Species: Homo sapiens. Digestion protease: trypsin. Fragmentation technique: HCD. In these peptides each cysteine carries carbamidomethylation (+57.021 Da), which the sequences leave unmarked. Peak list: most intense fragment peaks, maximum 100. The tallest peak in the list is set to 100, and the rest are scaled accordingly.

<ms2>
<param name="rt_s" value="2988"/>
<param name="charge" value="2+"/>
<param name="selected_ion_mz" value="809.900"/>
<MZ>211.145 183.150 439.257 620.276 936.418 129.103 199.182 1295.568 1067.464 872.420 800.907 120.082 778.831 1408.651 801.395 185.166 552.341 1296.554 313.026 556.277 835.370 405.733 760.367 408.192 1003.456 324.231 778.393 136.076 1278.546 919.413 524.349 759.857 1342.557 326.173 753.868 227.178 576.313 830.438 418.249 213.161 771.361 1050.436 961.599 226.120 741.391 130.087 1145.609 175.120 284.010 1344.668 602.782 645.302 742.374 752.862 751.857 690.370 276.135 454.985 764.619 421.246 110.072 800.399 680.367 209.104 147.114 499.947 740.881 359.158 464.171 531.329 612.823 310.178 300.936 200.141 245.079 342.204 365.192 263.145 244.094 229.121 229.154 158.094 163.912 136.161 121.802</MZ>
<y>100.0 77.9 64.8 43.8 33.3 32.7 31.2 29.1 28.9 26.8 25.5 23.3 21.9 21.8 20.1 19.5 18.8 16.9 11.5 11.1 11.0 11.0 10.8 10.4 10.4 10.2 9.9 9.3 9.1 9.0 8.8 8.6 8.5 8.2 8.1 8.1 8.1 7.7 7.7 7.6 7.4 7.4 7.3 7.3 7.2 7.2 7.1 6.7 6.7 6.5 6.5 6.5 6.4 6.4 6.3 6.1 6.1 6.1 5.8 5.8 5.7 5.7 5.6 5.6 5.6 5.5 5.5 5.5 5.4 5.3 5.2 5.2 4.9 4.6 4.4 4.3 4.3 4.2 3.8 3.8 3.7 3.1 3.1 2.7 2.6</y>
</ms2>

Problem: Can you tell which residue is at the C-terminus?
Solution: Lysine, K.

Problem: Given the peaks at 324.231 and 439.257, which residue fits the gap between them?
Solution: For a gap of 115.026, the match is aspartate (D), with residue mass 115.027.

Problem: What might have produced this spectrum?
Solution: PLIDLMTNTPDM(ox)NK (prob. 0.99)

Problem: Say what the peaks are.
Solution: 147.114 y1 | 408.192 y3 | 620.276 y5 | 835.370 y7 | 936.418 y8 | 1067.464 y9 | 1295.568 y11 | 1408.651 y12 | 211.145 b2 | 324.231 b3 | 439.257 b4 | 552.341 b5 | 129.103 y1-H2O | 130.087 y1-NH3 | 556.277 y5-CH4SO | 872.420 y8-CH4SO | 1003.456 y9-CH4SO | 1050.436 y9-NH3 | 1278.546 y11-NH3 | 752.862 y13-NH3++ | 421.246 b4-H2O | 183.150 a2 | 524.349 a5 | 800.907 precursor-H2O++ | 801.395 precursor-NH3++ | 199.182 int LI-CO | 227.178 int LI | 229.121 int ID | 342.204 int LID

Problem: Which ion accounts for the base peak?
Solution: The peak at m/z 211.145 is b2: the first 2 residues (PL), charge 1+.

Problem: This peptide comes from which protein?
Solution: G2 and S phase-expressed protein 1 (GTSE1, Q9NYZ3), residues 688 to 701.

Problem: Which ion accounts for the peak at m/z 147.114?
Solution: Peak at m/z 147.114, assigned y1: the last residue (K), charge 1+.

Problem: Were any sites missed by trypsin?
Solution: The peptide contains none.